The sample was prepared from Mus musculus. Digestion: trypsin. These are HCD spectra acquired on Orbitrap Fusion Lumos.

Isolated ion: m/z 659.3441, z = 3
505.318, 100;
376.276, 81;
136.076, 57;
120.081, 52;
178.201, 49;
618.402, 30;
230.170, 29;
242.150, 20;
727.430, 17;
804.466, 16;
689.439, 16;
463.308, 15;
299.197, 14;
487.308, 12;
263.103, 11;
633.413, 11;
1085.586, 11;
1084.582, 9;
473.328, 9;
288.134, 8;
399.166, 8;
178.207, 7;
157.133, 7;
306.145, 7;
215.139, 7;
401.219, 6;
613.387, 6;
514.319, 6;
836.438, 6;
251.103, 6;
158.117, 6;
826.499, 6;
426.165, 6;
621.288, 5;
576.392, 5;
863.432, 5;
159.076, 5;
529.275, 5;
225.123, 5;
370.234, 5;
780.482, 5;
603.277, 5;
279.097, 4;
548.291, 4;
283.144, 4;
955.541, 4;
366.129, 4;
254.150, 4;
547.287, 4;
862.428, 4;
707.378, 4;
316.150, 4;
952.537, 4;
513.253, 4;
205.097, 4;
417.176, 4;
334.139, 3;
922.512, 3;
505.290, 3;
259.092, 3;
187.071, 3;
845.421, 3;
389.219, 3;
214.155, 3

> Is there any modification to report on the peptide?
Yes, it carries a TMT 6/10/11-plex tag on K15.

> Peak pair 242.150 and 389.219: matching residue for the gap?
The step is 147.069; phenylalanine (F) has residue mass 147.068 and matches it.

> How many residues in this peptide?
Residues: 15.

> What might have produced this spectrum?
IQFGTLSDYFDALEK[TMT6plex] [0.99]

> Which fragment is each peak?
F immonium at 120.081, Y immonium at 136.076, internal-GT at 159.076, internal-DA at 187.071, internal-FG at 205.097, a2+ at 214.155, internal-TL at 215.139, b2-NH3+ at 225.123, intact tag at 230.170, b2+ at 242.150, internal-DY-CO at 251.103, internal-FD at 263.103, internal-DY at 279.097, internal-FGT-H2O at 288.134, internal-FGT at 306.145, internal-LSD at 316.150, internal-FDA at 334.139, internal-SDY at 366.129, y1+ at 376.276, b3+ at 389.219, internal-DYF at 426.165, y2-H2O+ at 487.308, y2+ at 505.318, b5-H2O+ at 529.275, b5+ at 547.287, y3+ at 618.402, y4+ at 689.439, y5+ at 804.466, b8+ at 862.428

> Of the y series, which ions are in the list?
y1, y2, y3, y4 and y5.

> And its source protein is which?
Alpha-mannosidase 2 (Man2a1, P27046), residues 458 to 472.

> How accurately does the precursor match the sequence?
Theoretical m/z 659.3453; mass error -1.9 ppm.

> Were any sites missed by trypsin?
No missed cleavages.